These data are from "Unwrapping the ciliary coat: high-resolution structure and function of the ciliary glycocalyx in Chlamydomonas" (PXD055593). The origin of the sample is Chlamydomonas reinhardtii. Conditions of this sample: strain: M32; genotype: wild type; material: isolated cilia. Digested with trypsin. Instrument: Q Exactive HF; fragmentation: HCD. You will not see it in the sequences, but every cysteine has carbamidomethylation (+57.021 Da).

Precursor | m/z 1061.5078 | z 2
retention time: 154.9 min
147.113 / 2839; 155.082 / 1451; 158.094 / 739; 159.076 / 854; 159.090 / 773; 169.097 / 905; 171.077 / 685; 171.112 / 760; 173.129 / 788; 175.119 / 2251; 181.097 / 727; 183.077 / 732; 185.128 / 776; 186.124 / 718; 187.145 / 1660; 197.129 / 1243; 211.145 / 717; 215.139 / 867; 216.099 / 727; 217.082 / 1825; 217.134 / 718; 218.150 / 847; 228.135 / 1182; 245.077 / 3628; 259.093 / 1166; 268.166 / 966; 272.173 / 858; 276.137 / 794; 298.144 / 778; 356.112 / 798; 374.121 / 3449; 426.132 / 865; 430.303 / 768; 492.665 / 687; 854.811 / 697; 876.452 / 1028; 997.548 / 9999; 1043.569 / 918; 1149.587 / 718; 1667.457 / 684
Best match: DEEYVQLGDEEWAQIVAK (prob. 0.90)
Monoisotopic mass: 2120.9902 Da
Explained intensity: 28%
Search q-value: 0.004
Source protein: Uncharacterized protein (CHLRE_17g706600v5, A0A2K3CPA4)
Stretches of unproven order: D1-E2, Y4-Q14, I15-V16
Matched peaks:
147.113 / 2839 y1; 155.082 / 1451 ?; 158.094 / 739 ?; 159.076 / 854 ?; 159.090 / 773 imm W; 169.097 / 905 ?; 171.077 / 685 ?; 171.112 / 760 ?; 173.129 / 788 ?; 175.119 / 2251 ?; 181.097 / 727 ?; 183.077 / 732 ?; 185.128 / 776 ?; 186.124 / 718 ?; 187.145 / 1660 ?; 197.129 / 1243 ?; 211.145 / 717 ?; 215.139 / 867 ?; 216.099 / 727 ?; 217.082 / 1825 a2; 217.134 / 718 ?; 218.150 / 847 y2; 228.135 / 1182 ?; 245.077 / 3628 b2; 259.093 / 1166 ?; 268.166 / 966 ?; 272.173 / 858 ?; 276.137 / 794 ?; 298.144 / 778 ?; 356.112 / 798 b3-H2O; 374.121 / 3449 b3; 426.132 / 865 ?; 430.303 / 768 y4; 492.665 / 687 ?; 854.811 / 697 ?; 876.452 / 1028 ?; 997.548 / 9999 ?; 1043.569 / 918 ?; 1149.587 / 718 ?; 1667.457 / 684 ?